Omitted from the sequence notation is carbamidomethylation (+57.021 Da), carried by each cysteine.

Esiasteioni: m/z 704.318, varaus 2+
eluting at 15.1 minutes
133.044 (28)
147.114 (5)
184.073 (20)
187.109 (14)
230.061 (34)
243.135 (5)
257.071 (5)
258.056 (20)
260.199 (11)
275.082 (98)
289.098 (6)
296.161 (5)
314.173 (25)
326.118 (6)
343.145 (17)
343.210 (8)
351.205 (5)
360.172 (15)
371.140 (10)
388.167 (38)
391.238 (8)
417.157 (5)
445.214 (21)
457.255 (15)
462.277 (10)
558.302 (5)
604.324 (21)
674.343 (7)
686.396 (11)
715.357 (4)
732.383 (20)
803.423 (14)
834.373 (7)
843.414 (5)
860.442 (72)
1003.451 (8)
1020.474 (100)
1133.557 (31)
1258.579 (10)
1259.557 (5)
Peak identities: 1020.474 (y9) | 275.082 (b2) | 860.442 (y8) | 388.167 (b3) | 1133.557 (y10) | 133.044 (a1) | 604.324 (y5) | 732.383 (y6) | 258.056 (b2-NH3) | 360.172 (a3) | 457.255 (y4) | 803.423 (y7) | 187.109 (y2) | 371.140 (b3-NH3) | 1003.451 (y9-NH3) | 343.210 (y3) | 289.098 (CGA internal) | 257.071 (b2-H2O) | 417.157 (CGAQ internal) | 843.414 (y8-NH3) | 715.357 (y6-NH3)
Likeliest peptide: CNICGAQFNRPA - 0.99
Mods: only the fixed ones
Share of listed intensity explained: 71%
Bonds covered: 9 of 11
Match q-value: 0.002
Source protein: B-cell lymphoma 6 protein (BCL6, P41182)
Protein positions: 576-587
Organism: Homo sapiens
Specificity: one end was not made by the enzyme

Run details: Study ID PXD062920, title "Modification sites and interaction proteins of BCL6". The specimen is from Homo sapiens. The study maps post-translational modification sites of the transcriptional repressor BCL6 and identifies its interacting proteins. BCL6 immunocomplexes were separated by gel, and the BCL6 band was excised and analysed by mass spectrometry. Experimental condition: material: BCL6 immunocomplex gel band; extract: BCL6 immunoprecipitation, in-gel trypsin digest; treatment: bait: BCL6. Protein cleavage by trypsin. The instrument in this experiment was Orbitrap Fusion Lumos; ions were fragmented by HCD.